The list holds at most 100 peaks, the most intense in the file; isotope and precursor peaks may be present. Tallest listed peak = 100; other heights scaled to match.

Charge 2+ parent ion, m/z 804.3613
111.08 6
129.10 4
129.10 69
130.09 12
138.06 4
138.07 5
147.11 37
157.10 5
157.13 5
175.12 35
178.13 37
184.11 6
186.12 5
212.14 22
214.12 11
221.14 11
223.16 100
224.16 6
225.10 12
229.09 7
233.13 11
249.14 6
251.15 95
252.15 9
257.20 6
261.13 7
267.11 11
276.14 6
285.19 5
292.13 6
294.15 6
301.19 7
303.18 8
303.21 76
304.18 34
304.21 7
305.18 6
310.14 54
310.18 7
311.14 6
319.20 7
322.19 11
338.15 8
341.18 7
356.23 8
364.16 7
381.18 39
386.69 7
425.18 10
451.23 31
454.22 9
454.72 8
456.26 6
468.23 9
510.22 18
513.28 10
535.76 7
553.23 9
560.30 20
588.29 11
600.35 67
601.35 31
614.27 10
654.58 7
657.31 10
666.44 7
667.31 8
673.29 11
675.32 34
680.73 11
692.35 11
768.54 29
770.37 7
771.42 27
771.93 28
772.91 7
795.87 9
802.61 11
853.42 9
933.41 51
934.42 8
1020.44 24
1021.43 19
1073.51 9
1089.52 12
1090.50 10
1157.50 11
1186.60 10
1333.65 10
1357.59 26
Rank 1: HLAEHSPYYEAM(+31.99)K
Confidence: fairly confident
Formula: C71H102N18O23S
Share of listed intensity explained: 54%
Bonds covered: 11 of 12
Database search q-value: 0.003
Taxon: Homo sapiens
Observed mass: 1606.708 Da
Residues whose order the peaks leave open: H1-L2
What each peak is: y1 (147.11); y2 (310.14); y3 (381.18); y4 (510.22); y5 (673.29); y7 (933.41); y8 (1020.44); y9 (1157.50); y11 (1357.59); b2 (251.15); b3 (322.19); b4 (451.23); b5 (588.29); b6 (675.32); b7²⁺ (386.69); b8²⁺ (468.23); b10²⁺ (614.27); y1-H2O (129.10); y1-NH3 (130.09); y3-NH3 (364.16); b3-H2O (304.18); b6-H2O (657.31); a2 (223.16); a5 (560.30); internal-HS (225.10); internal-PY-CO (233.13); internal-PY (261.13); internal-EH (267.11); internal-AEH (338.15); internal-AEHS (425.18); internal-PYYE (553.23); a2+i (224.16); b2+i (252.15); b3-H2O+i (305.18); y7+i (934.42)

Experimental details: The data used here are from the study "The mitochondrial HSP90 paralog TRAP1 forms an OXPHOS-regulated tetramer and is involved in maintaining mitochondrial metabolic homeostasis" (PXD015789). Sampled organism(s): Homo sapiens. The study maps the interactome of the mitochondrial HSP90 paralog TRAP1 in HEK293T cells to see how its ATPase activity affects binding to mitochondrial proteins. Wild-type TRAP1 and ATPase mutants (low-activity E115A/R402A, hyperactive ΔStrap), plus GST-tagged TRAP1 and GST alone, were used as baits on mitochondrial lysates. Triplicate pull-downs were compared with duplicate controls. Experimental condition: strain: HEK293T; material: mitochondrial lysate pull-down; treatment: bait: TRAP1 E115A/R402A (low ATPase). Digestion enzyme: trypsin. Instrument = Q Exactive; fragmentation = HCD.